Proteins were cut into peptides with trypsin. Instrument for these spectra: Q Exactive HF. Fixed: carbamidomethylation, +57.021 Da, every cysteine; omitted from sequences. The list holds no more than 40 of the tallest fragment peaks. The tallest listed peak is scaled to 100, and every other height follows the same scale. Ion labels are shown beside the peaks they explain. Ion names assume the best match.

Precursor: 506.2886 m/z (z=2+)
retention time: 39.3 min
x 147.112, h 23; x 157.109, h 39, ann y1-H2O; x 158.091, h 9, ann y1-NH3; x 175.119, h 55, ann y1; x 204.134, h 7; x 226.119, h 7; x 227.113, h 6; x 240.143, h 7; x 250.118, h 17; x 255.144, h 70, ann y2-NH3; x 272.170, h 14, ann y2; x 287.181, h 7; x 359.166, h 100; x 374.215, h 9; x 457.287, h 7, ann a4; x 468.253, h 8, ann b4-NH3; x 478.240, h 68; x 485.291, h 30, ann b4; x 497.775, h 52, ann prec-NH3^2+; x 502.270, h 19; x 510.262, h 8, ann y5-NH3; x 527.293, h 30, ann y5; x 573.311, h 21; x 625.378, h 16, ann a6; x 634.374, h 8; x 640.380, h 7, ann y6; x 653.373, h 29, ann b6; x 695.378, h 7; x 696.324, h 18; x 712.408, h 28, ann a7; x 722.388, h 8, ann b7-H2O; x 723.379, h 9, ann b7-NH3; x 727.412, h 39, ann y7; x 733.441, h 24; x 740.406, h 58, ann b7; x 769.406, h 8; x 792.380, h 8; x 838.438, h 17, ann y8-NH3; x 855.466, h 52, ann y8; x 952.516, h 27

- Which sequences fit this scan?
  RQSLPASPR
Reliability: almost certain

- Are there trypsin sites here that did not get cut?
  The number of missed sites is 1: after R1.